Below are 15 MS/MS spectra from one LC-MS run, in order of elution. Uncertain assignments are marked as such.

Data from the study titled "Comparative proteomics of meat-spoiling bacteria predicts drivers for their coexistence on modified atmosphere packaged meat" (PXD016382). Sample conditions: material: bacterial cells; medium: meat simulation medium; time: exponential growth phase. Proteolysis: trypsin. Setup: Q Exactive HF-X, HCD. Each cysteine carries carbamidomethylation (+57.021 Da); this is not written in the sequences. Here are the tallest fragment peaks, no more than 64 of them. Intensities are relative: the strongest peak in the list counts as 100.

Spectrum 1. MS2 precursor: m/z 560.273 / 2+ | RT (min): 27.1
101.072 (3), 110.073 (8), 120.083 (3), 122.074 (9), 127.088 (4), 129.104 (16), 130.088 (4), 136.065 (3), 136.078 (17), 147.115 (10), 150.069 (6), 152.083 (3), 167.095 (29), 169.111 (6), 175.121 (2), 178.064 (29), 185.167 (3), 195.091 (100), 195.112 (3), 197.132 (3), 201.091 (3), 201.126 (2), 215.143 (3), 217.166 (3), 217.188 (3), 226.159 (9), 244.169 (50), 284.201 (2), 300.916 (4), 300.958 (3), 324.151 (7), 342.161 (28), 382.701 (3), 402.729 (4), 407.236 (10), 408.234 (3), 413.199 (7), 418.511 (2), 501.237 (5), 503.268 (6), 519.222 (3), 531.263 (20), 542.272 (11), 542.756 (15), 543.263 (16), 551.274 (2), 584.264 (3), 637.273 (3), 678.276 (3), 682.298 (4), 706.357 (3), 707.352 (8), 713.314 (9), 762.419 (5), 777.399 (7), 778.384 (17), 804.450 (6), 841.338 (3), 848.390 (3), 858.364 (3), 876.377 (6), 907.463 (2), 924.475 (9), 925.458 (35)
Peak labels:
147.115	y1
244.169	y2
407.236	y3
707.352	y6
778.384	y7
925.458	y8
195.091	b2
342.161	b3
413.199	b4
584.264	b6
713.314	b7
876.377	b8
129.104	y1-H2O
130.088	y1-NH3
226.159	y2-H2O
324.151	b3-H2O
858.364	b8-H2O
167.095	a2
551.274	precursor-H2O 2+
110.073	imm H
120.083	imm F
136.078	imm Y
Suggested sequence: GHFAGNQ[+0.9840]YPK, 70%; or GHFAGN[+0.9840]QYPK, 30%
Observed mass: 1118.531 Da

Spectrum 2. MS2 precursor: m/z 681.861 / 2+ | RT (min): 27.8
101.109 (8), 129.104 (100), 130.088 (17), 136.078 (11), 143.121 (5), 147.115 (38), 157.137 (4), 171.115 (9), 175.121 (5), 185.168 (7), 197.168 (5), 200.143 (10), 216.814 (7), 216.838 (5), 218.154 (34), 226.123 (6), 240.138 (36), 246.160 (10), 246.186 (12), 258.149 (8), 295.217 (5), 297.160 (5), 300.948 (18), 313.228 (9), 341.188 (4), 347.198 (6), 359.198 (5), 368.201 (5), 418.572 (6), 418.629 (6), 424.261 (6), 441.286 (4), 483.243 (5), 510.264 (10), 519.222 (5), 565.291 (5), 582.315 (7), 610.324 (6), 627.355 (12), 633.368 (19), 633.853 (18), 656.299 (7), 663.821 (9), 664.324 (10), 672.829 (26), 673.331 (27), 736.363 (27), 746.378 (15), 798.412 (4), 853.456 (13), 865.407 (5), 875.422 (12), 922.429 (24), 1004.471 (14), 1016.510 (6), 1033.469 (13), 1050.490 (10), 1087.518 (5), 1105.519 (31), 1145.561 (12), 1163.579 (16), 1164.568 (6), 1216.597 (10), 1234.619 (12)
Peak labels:
147.115	y1
218.154	y2
347.198	y3
510.264	y4
736.363	y6
865.407	y7
922.429	y8
1050.490	y9
1163.579	y10
1234.619	y11
200.143	b2
313.228	b3
441.286	b4
627.355	b6
853.456	b8
1145.561	b10
1216.597	b11
129.104	y1-H2O
130.088	y1-NH3
1033.469	y9-NH3
295.217	b3-H2O
424.261	b4-NH3
610.324	b6-NH3
101.109	a1
136.078	imm Y
Suggested sequence: KALQGEPEYEAK, 99%
Monoisotopic mass: 1361.6827 Da | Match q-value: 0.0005 | Observed mass: 1361.707 Da | Cleavage: one end was not made by the enzyme | Order not shown by the fragments: P7-E8

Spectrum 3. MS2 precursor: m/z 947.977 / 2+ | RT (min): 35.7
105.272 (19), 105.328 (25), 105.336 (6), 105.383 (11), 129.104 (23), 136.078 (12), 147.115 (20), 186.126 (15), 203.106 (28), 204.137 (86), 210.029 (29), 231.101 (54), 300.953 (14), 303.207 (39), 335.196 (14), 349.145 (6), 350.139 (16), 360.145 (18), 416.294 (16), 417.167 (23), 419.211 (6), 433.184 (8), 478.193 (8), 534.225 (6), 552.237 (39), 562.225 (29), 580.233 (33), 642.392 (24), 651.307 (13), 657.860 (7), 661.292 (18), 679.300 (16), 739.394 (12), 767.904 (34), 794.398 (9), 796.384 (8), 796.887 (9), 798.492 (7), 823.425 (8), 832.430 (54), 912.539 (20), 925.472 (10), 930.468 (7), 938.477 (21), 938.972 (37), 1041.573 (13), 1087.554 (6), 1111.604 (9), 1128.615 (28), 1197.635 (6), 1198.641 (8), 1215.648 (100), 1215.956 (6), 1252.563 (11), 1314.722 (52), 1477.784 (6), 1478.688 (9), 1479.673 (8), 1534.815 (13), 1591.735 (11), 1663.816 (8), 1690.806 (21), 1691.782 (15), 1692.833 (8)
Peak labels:
147.115	y1
204.137	y2
303.207	y3
416.294	y4
642.392	y6
798.492	y7
912.539	y8
1041.573	y9
1128.615	y10
1215.648	y11
1314.722	y12
657.860	y12 2+
1477.784	y13
739.394	y13 2+
1534.815	y14
767.904	y14 2+
832.430	y15 2+
231.101	b2
360.145	b3
417.167	b4
580.233	b5
679.300	b6
1252.563	b11
1591.735	b14
796.384	b14 2+
1690.806	b15
129.104	y1-H2O
186.126	y2-H2O
1197.635	y11-H2O
823.425	y15-H2O 2+
562.225	b5-H2O
661.292	b6-H2O
203.106	a2
552.237	a5
651.307	a6
938.477	precursor-H2O 2+
938.972	precursor-NH3 2+
350.139	internal-EGY
136.078	imm Y
796.887	b14 2+ isotope
1198.641	y11-H2O isotope
Suggested sequence: TEEGYVSSENRPELVGK with an M+1 precursor, 99%
Monoisotopic mass: 1892.9116 Da | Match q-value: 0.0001 | Observed mass: 1893.939 Da (M+1 peak) | Order not shown by the fragments: T1-E2, P12-E13

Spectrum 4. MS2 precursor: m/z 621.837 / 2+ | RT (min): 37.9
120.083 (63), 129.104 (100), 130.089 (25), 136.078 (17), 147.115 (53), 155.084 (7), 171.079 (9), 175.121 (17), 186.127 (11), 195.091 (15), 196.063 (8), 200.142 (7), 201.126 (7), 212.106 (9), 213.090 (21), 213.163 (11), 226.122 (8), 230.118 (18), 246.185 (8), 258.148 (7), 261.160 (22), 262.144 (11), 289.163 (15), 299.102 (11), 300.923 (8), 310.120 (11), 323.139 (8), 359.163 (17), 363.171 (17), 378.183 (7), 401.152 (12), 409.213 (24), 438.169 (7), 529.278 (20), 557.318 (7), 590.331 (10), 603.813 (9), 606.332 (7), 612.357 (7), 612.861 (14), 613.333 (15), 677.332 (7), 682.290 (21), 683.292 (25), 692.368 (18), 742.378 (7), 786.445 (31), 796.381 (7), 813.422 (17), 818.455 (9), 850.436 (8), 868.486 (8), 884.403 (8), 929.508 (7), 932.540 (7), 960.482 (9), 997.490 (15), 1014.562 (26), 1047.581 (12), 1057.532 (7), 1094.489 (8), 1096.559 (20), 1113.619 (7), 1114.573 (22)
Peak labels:
147.115	y1
246.185	y2
742.378	y6
813.422	y7
529.278	y9 2+
1114.573	y10
186.127	b2
884.403	b8
997.490	b9
1096.559	b10
129.104	y1-H2O
130.089	y1-NH3
120.083	imm F
Suggested sequence: KGPFADDH[+15.9949]LVK, 70%; or something else, 30%
Observed mass: 1241.659 Da

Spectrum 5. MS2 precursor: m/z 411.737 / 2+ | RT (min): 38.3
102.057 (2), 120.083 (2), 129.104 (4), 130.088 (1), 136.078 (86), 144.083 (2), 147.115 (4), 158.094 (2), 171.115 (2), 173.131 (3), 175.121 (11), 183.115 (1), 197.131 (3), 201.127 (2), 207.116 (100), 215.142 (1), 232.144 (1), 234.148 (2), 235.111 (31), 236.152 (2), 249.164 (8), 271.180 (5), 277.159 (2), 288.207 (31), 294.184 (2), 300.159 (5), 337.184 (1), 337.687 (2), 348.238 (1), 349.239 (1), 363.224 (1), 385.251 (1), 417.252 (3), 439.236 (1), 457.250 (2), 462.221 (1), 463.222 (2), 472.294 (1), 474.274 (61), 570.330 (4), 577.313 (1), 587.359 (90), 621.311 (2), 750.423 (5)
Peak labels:
175.121	y1
288.207	y2
417.252	y3
474.274	y4
587.359	y5
294.184	y5 2+
750.423	y6
235.111	b2
158.094	y1-NH3
271.180	y2-NH3
457.250	y4-NH3
570.330	y5-NH3
207.116	a2
171.115	internal-LG
249.164	internal-YL-CO
277.159	internal-YL
300.159	internal-LGE
463.222	internal-YLGE
102.057	imm E
136.078	imm Y
Suggested sequence: AYLGEIR with an M+1 precursor, 99%
Monoisotopic mass: 820.4443 Da | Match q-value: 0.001 | Observed mass: 821.459 Da (M+1 peak) | Order not shown by the fragments: none

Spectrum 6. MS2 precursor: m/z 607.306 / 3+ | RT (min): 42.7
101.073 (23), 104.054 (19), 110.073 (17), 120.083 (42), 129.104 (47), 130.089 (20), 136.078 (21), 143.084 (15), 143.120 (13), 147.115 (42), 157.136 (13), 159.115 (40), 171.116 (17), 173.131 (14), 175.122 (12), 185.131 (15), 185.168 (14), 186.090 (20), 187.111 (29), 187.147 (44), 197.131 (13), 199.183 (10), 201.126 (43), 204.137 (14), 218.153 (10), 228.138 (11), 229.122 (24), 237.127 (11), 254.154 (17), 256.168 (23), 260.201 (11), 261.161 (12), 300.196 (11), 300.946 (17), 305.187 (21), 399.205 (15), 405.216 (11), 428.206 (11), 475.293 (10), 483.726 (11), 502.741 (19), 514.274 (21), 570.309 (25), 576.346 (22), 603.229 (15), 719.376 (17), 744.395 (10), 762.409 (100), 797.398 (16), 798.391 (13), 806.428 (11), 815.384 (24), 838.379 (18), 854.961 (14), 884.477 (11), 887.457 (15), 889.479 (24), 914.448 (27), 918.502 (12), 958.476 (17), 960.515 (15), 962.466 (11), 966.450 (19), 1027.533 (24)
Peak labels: nothing assigned
Suggested sequence: not identified
Observed mass: 1818.896 Da

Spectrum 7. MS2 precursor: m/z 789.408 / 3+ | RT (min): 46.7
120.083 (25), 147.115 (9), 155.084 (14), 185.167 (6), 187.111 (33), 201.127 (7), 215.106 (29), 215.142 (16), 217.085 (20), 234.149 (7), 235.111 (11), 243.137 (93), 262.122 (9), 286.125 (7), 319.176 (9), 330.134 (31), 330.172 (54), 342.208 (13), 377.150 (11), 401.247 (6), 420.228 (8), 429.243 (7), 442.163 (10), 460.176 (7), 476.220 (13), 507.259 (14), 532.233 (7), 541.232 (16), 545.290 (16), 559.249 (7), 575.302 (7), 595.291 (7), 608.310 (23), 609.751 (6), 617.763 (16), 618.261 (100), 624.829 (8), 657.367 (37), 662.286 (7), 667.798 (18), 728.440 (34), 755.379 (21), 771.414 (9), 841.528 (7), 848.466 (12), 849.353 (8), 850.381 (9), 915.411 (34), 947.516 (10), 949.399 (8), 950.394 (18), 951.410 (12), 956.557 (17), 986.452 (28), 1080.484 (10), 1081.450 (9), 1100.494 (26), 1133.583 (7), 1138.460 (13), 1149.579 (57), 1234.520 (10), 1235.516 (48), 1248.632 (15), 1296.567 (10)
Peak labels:
147.115	y1
728.440	y7
841.528	y8
956.557	y9
850.381	b7
476.220	b8 2+
1080.484	b9
1296.567	b11
532.233	b9-NH3 2+
Suggested sequence: RYNNSTNTETDIDLPSANVLK with an M+1 precursor, 90%
Monoisotopic mass: 2364.1557 Da | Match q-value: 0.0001 | Observed mass: 2365.202 Da (M+1 peak) | Order not shown by the fragments: R1-N7, T10-D11, P15-L20

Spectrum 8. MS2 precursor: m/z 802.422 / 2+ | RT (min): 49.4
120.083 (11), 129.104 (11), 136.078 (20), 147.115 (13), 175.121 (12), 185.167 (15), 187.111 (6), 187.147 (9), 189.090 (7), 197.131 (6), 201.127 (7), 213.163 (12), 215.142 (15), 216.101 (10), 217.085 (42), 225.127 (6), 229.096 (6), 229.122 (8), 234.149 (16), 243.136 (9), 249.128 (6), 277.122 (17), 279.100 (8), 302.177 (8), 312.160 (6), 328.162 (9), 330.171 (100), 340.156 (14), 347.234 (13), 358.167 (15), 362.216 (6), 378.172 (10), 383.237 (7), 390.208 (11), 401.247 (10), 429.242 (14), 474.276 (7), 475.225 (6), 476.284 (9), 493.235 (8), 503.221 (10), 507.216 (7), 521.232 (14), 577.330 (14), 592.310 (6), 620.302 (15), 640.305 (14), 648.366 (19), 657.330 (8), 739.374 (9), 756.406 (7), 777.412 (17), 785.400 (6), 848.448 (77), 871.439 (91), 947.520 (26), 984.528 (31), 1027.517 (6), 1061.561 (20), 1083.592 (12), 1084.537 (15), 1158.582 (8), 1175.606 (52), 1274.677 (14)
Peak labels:
175.121	y1
474.276	y4
871.439	y8
984.528	y9
1083.592	y10
243.136	b2
358.167	b3
521.232	b4
620.302	b5
225.127	b2-H2O
340.156	b3-H2O
503.221	b4-H2O
215.142	a2
330.171	a3
493.235	a4
592.310	a5
378.172	internal-DYV
136.078	imm Y
Suggested sequence: EIDYVIPANDDAIR, 90%
Monoisotopic mass: 1602.7890 Da | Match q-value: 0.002 | Observed mass: 1602.829 Da | Cleavage: one end was not made by the enzyme | Order not shown by the fragments: E1-I2, P7-D10, D11-I13

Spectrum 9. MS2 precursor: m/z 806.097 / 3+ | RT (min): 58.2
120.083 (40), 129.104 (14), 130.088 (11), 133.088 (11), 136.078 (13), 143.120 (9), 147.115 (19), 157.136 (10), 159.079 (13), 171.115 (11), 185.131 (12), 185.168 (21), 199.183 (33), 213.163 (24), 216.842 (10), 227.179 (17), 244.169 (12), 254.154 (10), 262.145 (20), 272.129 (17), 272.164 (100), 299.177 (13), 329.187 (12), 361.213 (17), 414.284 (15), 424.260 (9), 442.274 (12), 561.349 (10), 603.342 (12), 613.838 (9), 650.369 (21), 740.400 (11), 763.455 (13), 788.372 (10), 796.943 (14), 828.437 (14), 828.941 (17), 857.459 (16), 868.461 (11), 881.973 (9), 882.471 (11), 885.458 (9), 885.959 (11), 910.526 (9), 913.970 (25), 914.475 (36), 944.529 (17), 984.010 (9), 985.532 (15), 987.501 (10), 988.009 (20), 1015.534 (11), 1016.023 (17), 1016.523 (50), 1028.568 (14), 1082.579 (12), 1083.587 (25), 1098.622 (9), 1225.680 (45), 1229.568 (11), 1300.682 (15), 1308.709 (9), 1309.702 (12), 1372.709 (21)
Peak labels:
147.115	y1
262.145	y2
361.213	y3
603.342	y5
740.400	y6
868.461	y7
1015.534	y8
1225.680	y10
1372.709	y11
828.437	y14 2+
885.458	y16 2+
913.970	y17 2+
987.501	y18 2+
1016.023	y19 2+
159.079	b2
272.164	b3
442.274	b5
857.459	b10
129.104	y1-H2O
130.088	y1-NH3
1308.709	y11-CH4SO
881.973	y17-CH4SO 2+
984.010	y19-CH4SO 2+
254.154	b3-H2O
424.260	b5-H2O
244.169	a3
143.120	internal-GI-CO
171.115	internal-GI
185.168	internal-IV-CO
199.183	internal-IL-CO
213.163	internal-IV
227.179	internal-IL
120.083	imm F
828.941	y14 2+ isotope
882.471	y17-CH4SO 2+ isotope
885.959	y16 2+ isotope
914.475	y17 2+ isotope
988.009	y18 2+ isotope
1016.523	y19 2+ isotope
1309.702	y11-CH4SO isotope
Suggested sequence: TGILGFGGGPSVM[+15.9949]PLFQHEIVDK with an M+1 precursor, 99%
Monoisotopic mass: 2414.2304 Da | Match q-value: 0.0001 | Observed mass: 2415.269 Da (M+1 peak) | Order not shown by the fragments: T1-G2, S11-V12, P14-L15, E19-I20

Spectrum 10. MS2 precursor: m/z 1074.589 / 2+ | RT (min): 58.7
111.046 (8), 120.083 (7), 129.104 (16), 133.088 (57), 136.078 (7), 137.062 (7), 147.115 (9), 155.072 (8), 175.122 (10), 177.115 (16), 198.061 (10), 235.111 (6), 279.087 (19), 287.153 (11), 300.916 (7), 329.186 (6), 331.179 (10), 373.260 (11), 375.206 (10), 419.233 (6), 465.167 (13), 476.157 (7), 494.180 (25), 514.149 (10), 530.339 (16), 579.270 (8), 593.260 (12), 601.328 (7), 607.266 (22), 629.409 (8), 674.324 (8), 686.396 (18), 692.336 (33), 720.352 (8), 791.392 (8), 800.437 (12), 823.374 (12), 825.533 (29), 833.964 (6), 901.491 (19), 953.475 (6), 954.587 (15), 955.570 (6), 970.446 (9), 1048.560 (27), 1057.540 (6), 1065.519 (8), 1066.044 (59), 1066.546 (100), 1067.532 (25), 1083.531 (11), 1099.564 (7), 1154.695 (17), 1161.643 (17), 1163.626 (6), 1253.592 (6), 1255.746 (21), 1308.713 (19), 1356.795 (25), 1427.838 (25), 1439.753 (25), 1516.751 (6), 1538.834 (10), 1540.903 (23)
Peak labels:
147.115	y1
530.339	y5
629.409	y6
825.533	y8
1154.695	y11
1255.746	y12
1356.795	y13
1427.838	y14
279.087	b2
494.180	b4
607.266	b5
720.352	b6
791.392	b7
129.104	y1-H2O
579.270	a5
329.186	internal-SQI
Suggested sequence: MM[+15.9949]SQILATTSLEPVVAQAIK with an M+1 precursor, 65%; or M[+15.9949]MSQILATTSLEPVVAQAIK with an M+1 precursor, 35%
Observed mass: 2147.163 Da (M+1 peak)

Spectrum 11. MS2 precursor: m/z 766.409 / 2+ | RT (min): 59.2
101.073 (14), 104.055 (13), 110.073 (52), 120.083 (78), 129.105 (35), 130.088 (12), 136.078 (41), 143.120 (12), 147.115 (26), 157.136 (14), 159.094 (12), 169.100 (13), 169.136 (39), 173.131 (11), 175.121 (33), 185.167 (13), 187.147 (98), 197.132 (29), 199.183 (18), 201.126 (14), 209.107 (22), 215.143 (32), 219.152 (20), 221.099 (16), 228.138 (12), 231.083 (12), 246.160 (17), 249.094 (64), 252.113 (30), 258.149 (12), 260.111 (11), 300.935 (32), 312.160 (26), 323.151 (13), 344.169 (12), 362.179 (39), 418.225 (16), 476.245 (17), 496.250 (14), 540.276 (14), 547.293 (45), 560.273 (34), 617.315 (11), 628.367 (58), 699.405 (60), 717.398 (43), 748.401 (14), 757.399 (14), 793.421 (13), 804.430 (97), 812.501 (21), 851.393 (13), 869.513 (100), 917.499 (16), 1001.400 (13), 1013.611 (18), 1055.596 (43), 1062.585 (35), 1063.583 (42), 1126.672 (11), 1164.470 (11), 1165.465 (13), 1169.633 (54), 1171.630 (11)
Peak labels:
175.121	y1
418.225	y3
628.367	y5
699.405	y6
869.513	y8
1055.596	y9
1169.633	y10
249.094	b2
362.179	b3
231.083	b2-H2O
344.169	b3-H2O
221.099	a2
757.399	precursor-NH3 2+
104.055	imm M
159.094	imm W
Suggested sequence: M[+15.9949]TINWGIAPIGWR with an M+1 precursor, 99%
Monoisotopic mass: 1529.7813 Da | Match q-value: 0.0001 | Observed mass: 1530.803 Da (M+1 peak) | Order not shown by the fragments: M1-T2, G6-I7, P9-I10, G11-W12

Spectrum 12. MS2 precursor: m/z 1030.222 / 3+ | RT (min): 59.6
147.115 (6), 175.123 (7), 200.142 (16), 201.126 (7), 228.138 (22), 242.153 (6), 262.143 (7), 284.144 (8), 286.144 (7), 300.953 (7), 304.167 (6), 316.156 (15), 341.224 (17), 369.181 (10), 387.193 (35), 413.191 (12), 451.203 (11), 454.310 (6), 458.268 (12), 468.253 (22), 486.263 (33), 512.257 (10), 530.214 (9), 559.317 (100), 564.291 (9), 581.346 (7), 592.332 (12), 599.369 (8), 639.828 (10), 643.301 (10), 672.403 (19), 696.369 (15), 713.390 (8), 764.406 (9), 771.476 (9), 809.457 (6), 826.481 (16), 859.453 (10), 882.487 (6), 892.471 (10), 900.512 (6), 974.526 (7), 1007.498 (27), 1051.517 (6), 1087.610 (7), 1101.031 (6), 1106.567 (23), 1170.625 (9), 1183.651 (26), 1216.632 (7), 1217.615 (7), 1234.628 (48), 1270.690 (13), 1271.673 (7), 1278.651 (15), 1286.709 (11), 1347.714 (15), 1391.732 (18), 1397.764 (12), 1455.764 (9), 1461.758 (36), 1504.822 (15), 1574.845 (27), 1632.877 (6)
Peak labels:
147.115	y1
262.143	y2
559.317	y5
672.403	y6
771.476	y7
900.512	y8
1183.651	y10
592.332	y10 2+
1270.690	y11
1455.764	y13
228.138	b2
341.224	b3
454.310	b4
1278.651	b11
639.828	b11 2+
1391.732	b12
696.369	b12 2+
1504.822	b13
1632.877	b14
200.142	a2
316.156	internal-SLD
413.191	internal-PWE
512.257	internal-PWEV
Suggested sequence: NIIIVQHTDEDLIQGQSPWEVIPSLDK with an M+1 precursor, 99%
Monoisotopic mass: 3086.5924 Da | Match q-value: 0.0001 | Observed mass: 3087.644 Da (M+1 peak) | Order not shown by the fragments: N1-I2, V5-D11, G15-Q16, P18-W19, P23-L25

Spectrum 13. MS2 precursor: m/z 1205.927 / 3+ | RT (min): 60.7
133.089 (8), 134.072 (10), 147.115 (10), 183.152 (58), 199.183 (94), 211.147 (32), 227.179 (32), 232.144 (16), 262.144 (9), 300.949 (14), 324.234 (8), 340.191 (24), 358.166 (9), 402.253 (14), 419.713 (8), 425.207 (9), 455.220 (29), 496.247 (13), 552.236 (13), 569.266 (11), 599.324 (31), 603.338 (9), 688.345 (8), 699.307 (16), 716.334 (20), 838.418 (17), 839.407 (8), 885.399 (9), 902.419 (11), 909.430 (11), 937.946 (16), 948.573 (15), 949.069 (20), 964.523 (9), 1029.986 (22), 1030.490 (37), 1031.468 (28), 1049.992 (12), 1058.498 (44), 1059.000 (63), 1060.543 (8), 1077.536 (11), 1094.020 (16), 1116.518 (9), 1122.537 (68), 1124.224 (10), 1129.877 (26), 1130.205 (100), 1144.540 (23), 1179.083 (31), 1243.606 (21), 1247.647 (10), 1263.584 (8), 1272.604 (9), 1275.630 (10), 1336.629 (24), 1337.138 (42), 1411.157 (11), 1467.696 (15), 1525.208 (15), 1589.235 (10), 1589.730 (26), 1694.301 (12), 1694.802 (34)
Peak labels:
147.115	y1
262.144	y2
425.207	y3
496.247	y4
838.418	y7
419.713	y7 2+
1116.518	y9
1263.584	y10
909.430	y15 2+
937.946	y16 2+
1029.986	y18 2+
1058.498	y19 2+
1094.020	y20 2+
1122.537	y21 2+
1179.083	y22 2+
1243.606	y23 2+
1336.629	y24 2+
1467.696	y26 2+
1525.208	y27 2+
1589.730	y28 2+
1694.802	y30 2+
1130.205	y30 3+
227.179	b2
324.234	b3
1049.992	y19-NH3 2+
199.183	a2
340.191	internal-PIE
358.166	internal-IED
455.220	internal-PIED
1030.490	y18 2+ isotope
1059.000	y19 2+ isotope
1337.138	y24 2+ isotope
Suggested sequence: IIPIEDN[+0.9840]FWEIGAGPSGPNTEIFYDRGEAYDK with an M+1 precursor, 65%; or IIPIEDNFWEIGAGPSGPNTEIFYDRGEAYDK with an M+2 precursor, 20%
Observed mass: 3614.759 Da (M+1 peak)

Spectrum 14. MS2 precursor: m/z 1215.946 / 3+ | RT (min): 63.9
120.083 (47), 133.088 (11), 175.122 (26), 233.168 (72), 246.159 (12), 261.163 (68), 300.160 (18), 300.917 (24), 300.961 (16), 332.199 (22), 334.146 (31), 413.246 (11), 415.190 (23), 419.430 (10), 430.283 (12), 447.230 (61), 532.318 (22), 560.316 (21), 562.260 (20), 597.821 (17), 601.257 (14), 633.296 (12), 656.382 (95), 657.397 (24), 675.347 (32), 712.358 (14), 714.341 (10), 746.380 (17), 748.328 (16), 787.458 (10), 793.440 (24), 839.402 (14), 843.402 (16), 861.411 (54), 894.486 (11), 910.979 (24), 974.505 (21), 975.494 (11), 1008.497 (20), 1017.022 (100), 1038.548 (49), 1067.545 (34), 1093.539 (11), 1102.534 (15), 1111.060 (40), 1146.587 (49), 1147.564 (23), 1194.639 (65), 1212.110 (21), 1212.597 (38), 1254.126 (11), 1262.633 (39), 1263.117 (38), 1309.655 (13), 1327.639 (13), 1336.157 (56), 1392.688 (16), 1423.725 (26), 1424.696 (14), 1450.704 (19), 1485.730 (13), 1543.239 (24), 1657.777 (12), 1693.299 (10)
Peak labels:
175.122	y1
246.159	y2
430.283	y4
656.382	y6
793.440	y7
894.486	y8
1038.548	y10
1194.639	y12
597.821	y12 2+
1309.655	y13
1423.725	y14
712.358	y14 2+
910.979	y18 2+
1017.022	y20 2+
1067.545	y21 2+
1111.060	y22 2+
1146.587	y23 2+
1212.110	y24 2+
1262.633	y25 2+
1336.157	y26 2+
1392.688	y27 2+
1485.730	y29 2+
1543.239	y30 2+
261.163	b2
332.199	b3
447.230	b4
560.316	b5
675.347	b6
746.380	b7
861.411	b8
974.505	b9
1424.696	b13
1008.497	y20-NH3 2+
1102.534	y22-NH3 2+
1254.126	y25-NH3 2+
1327.639	y26-NH3 2+
843.402	b8-H2O
233.168	a2
532.318	a5
300.160	internal-ADL
334.146	internal-FAD
415.190	internal-ADLD
120.083	imm F
Suggested sequence: LFADLDADIFTMASTPDGLNINDGVGSTHPEALAR with an M+1 precursor, 99%
Monoisotopic mass: 3643.7464 Da | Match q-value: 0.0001 | Observed mass: 3644.816 Da (M+1 peak) | Order not shown by the fragments: L1-F2, P16-D17, G18-I21, G24-V25, G26-S27, P30-E31, A32-L33

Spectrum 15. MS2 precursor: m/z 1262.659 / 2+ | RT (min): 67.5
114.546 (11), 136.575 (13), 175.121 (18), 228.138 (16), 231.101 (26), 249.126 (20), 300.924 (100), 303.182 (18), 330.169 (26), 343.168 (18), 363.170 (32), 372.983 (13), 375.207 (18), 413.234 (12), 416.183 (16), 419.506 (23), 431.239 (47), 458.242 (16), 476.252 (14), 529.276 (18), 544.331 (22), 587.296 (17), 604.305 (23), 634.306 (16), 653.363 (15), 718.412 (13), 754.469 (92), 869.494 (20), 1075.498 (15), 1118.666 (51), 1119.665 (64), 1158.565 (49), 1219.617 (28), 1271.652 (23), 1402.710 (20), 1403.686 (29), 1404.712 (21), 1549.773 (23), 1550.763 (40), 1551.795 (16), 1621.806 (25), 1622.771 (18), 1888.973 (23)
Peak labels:
175.121	y1
303.182	y2
431.239	y3
544.331	y4
754.469	y6
869.494	y7
1158.565	y9
1271.652	y10
1402.710	y11
1549.773	y12
249.126	b2
363.170	b3
476.252	b4
604.305	b6
458.242	b4-H2O
529.276	b5-H2O
587.296	b6-NH3
375.207	internal-FNL
1550.763	y12 isotope
Suggested sequence: TFNLAGLNAAFMICEDPLLQQR with an M+2 precursor, 95%
Monoisotopic mass: 2521.2458 Da | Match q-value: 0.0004 | Observed mass: 2523.303 Da (M+2 peak) | Order not shown by the fragments: T1-F2, A5-G6, L7-A10, C14-E15, P17-L18